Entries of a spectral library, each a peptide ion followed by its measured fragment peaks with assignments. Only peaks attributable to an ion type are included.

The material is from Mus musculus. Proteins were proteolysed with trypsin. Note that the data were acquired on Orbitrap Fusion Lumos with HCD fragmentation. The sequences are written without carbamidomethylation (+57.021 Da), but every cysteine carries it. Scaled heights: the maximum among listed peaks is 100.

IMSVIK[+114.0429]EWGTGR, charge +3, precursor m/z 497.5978
157.108	16	y1-H2O
159.093	19	imm. W
175.118	7	y1
217.136	95	a2
232.140	11	y2
245.131	18	b2
280.135	9	y5-NH3^2
300.137	16	MSV-H2O internal
300.188	9	SVI internal
314.153	9	b3-H2O
318.148	10	MSV internal
332.164	7	b3
333.187	12	y3
390.209	89	y4
413.222	8	b4-H2O
431.232	8	b4
474.239	31	y7^2
485.273	10	IK[+114.0429]E internal
530.779	50	y8^2
558.269	7	K[+114.0429]EW internal
576.288	83	y5
623.827	11	y10^2
687.318	8	y6-H2O
689.349	10	y11^2
705.331	100	y6
947.470	62	y7
1060.545	37	y8
Confidence: 0.99